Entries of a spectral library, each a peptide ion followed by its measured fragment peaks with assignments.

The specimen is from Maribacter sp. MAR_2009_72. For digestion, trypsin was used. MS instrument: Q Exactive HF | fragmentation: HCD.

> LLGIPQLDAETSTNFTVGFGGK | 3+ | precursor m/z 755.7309
159.092 : 63
171.113 : 85 = internal LG
173.128 : 96 = internal TV-CO
175.119 : 56
187.107 : 56 = y2-NH3
198.124 : 68 = internal PQ-CO
199.180 : 591 = a2
201.088 : 53 = internal AE
201.123 : 135 = internal TV
204.135 : 95 = y2
216.098 : 53 = internal TN
226.118 : 487 = internal PQ
227.175 : 517 = b2
229.118 : 55 = internal LD
261.156 : 375 = y3
284.197 : 1000 = b3
300.157 : 60 = internal LDA
304.086 : 59
339.204 : 236 = internal IPQ
369.286 : 635 = a4
397.281 : 212 = b4
408.225 : 168 = y4
454.228 : 330 = internal PQLD
465.246 : 654 = y5
525.266 : 98 = internal PQLDA
564.316 : 327 = y6
590.784 : 49
622.394 : 60 = b6
626.318 : 51
654.312 : 231 = internal PQLDAE
665.361 : 501 = y7
735.473 : 57 = b7
737.342 : 136
806.372 : 63
812.432 : 417 = y8
824.389 : 78
825.407 : 53
833.437 : 51
902.442 : 50
908.445 : 109
908.936 : 65
916.948 : 73
917.442 : 116
925.445 : 56
926.466 : 451 = y9
934.953 : 78 = y18^2
946.519 : 81
1010.500 : 59 = y10-NH3
1027.522 : 194 = y10
1050.581 : 84 = b10
1079.528 : 57
1097.537 : 56 = y11-NH3
1111.567 : 100
1114.558 : 204 = y11
1180.597 : 70
1181.575 : 56
1198.566 : 51 = y12-NH3
1204.553 : 69
1215.591 : 144 = y12
1216.609 : 103
1344.638 : 51 = y13
1530.684 : 49
1625.765 : 51 = y16-H2O
1643.783 : 56 = y16
Confidence: 0.99

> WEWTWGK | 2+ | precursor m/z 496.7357
69.070 : 32
70.066 : 49
72.081 : 100
84.045 : 28 = immonium E-H2O
84.081 : 124 = immonium K-NH3
86.097 : 1000
86.103 : 16
102.055 : 22 = immonium E
110.072 : 42
120.081 : 344
129.102 : 193 = y1-H2O
130.065 : 135
130.087 : 20 = y1-NH3
132.081 : 57
136.076 : 35
143.118 : 20
147.113 : 55 = y1
157.134 : 106
158.092 : 32
159.092 : 278 = immonium W
159.113 : 48
170.061 : 78
175.119 : 96
185.129 : 30
185.165 : 36
197.129 : 51
204.134 : 95 = y2
215.139 : 31
216.102 : 95
225.102 : 19
225.123 : 21
226.118 : 27
233.165 : 59
249.123 : 50
261.160 : 23
271.107 : 17
277.118 : 73
288.136 : 64 = a2
299.103 : 41
304.082 : 22
310.212 : 56
316.129 : 45 = b2
322.188 : 51
328.165 : 16
334.141 : 18
338.208 : 76
362.186 : 17
379.209 : 305
390.213 : 98 = y3
409.703 : 28
457.191 : 20
465.220 : 95
474.225 : 62
490.244 : 38
491.263 : 74 = y4
508.251 : 222
565.310 : 27
636.344 : 19
638.294 : 18
655.320 : 327
677.334 : 74 = y5
750.380 : 37
768.401 : 27
806.372 : 49 = y6
Confidence: 0.99

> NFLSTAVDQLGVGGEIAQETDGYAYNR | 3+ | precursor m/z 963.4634
199.180 : 296
201.124 : 216 = internal LS
213.160 : 210
215.139 : 211
227.175 : 563
228.135 : 178
234.124 : 341 = a2
242.150 : 279 = internal QL
244.092 : 215 = internal DQ
262.119 : 286 = b2
289.162 : 221 = y2
303.176 : 205
304.103 : 263
325.189 : 185
328.169 : 322
343.198 : 181
346.176 : 179
375.203 : 306 = b3
402.248 : 344
438.271 : 217
452.225 : 319 = y3
456.282 : 261
501.312 : 326
523.263 : 713 = y4
599.279 : 189
644.365 : 190
660.338 : 193
682.323 : 171
686.320 : 191 = y5
743.343 : 697 = y6
753.337 : 177
858.371 : 474 = y7
859.394 : 203
878.506 : 266
882.380 : 180
912.416 : 179
946.443 : 174
959.423 : 898 = y8
981.449 : 247
1007.551 : 297
1039.592 : 346
1040.578 : 251
1053.544 : 192
1088.465 : 745 = y9
1096.617 : 406
1097.601 : 251
1108.595 : 249
1183.644 : 561
1184.633 : 445
1195.551 : 212
1199.509 : 256
1216.527 : 654 = y10
1223.615 : 223
1257.591 : 175 = y24^2
1259.547 : 184
1287.561 : 1000 = y11
1297.708 : 187
1369.642 : 184
1370.649 : 215
1400.649 : 263 = y12
1496.718 : 258
1532.737 : 179
1625.761 : 210
1643.722 : 377 = y15
Confidence: 0.99

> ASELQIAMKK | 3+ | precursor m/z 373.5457
84.045 : 142 = immonium E-H2O
84.081 : 389 = immonium K-NH3
86.097 : 1000 = immonium L/I
87.055 : 45
101.071 : 93 = immonium Q
102.055 : 87 = immonium E
104.053 : 75 = immonium M
110.071 : 100
120.081 : 595
129.066 : 46
129.102 : 709 = y1-H2O
130.086 : 289 = y1-NH3
131.081 : 91 = a2
136.076 : 157
143.118 : 495
147.112 : 842 = y1
157.133 : 45
159.076 : 85 = b2
169.097 : 54
171.112 : 124
171.148 : 53
175.119 : 220
183.149 : 139
185.165 : 120
186.123 : 53
187.143 : 112
189.086 : 67
191.117 : 77
197.092 : 40
197.128 : 96
199.181 : 363
200.139 : 39
204.135 : 151
214.118 : 136
215.139 : 76
217.081 : 96
219.112 : 57
227.175 : 180
242.149 : 66
242.185 : 44
260.197 : 212
275.208 : 52 = y2
305.182 : 175
315.166 : 64
333.178 : 52
357.069 : 51
395.262 : 43
406.246 : 44 = y3
418.263 : 69
446.256 : 110
477.285 : 93 = y4
531.347 : 98
533.298 : 59
536.316 : 110
557.292 : 97
575.305 : 171
590.367 : 75 = y5
629.366 : 75
645.388 : 75
646.392 : 224
700.376 : 56
701.390 : 58
718.430 : 48 = y6
799.440 : 49
Confidence: 0.99